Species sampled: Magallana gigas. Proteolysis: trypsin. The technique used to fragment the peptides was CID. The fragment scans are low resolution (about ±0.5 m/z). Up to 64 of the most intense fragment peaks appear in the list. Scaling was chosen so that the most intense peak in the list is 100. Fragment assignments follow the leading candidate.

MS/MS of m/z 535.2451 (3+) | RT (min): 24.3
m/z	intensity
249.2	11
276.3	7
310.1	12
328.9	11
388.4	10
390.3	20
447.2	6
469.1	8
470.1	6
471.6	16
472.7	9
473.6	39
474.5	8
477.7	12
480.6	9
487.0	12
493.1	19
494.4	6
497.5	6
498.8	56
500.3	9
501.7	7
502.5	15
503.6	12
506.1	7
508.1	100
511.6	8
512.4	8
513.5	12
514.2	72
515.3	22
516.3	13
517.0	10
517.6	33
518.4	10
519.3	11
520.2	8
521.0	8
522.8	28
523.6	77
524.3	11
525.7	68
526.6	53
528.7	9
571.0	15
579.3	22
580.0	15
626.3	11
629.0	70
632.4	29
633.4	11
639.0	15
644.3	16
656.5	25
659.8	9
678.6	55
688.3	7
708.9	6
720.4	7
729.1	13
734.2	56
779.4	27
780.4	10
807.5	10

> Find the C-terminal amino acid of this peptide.
Lysine, written K.

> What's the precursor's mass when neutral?
Using (m/z − 1.00728) × 3, the mass is 1602.713 Da.

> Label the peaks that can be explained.
310.1  y2 +YK
632.4  y6
779.4  y7 +M[Oxidation]
390.3  y7^2
629.0  y11^2
678.6  y12^2 +V
249.2  b2 +M[Oxidation]T
487.0  b8^2
644.3  b6-H2O
579.3  y10^2 or b11^2
633.4  y6 M+1
780.4  y7 M+1

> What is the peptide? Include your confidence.
M[Oxidation]TVVQSYM[Oxidation]GGAHYK (very strong, 99%)

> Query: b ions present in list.
b2 and b8.